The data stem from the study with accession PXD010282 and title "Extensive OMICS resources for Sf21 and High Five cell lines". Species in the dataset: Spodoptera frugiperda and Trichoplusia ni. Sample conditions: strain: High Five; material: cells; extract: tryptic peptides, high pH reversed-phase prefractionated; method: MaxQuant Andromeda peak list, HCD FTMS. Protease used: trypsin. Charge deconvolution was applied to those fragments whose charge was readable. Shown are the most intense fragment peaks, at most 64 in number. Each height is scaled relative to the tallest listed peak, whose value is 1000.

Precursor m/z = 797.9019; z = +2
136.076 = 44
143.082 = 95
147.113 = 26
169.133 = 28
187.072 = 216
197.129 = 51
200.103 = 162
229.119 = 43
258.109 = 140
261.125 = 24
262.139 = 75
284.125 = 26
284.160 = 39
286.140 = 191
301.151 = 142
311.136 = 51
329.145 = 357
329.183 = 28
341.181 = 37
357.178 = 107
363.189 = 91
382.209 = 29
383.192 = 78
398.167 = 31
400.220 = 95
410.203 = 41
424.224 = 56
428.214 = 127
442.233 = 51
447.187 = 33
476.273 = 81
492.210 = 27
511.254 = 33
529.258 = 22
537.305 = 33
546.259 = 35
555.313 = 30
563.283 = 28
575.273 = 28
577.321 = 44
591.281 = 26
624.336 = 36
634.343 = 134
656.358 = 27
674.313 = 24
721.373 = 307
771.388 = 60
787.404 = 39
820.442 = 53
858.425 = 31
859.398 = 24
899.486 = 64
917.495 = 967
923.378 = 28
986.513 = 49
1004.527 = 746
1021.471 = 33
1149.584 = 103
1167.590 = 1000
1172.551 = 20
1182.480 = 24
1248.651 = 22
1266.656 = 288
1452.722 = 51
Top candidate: AAGEVYSPVSGTITDK - confident
PTMs: none
Elemental formula: C69H111N17O26
Backbone bonds with an ion: 14 of 15
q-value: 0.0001
Protein: Glycine cleavage system H protein (LOC113504298, A0A7E5WQB5)
Location: 92-107
Species: Trichoplusia ni
Observed mass: 1593.789 Da
Annotated peaks:
immonium Y	136.076
b2	143.082
y1	147.113
internal PV-CO	169.133
internal GE	187.072
internal PV	197.129
b3	200.103
internal EV	229.119
internal AGE	258.109
y2	262.139
internal SPV	284.160
internal GEV	286.140
a4	301.151
b4-H2O	311.136
b4	329.145
internal PVSG	341.181
internal AGEV	357.178
y3	363.189
a5	400.220
b5-H2O	410.203
b5	428.214
internal PVSGT	442.233
y4	476.273
internal PVSGTI	555.313
a6	563.283
y5	577.321
b6	591.281
y6	634.343
y7	721.373
y8	820.442
y9-H2O	899.486
y9	917.495
y10-H2O	986.513
y10	1004.527
y11-H2O	1149.584
y11	1167.590
y12-H2O	1248.651
y12	1266.656
y14	1452.722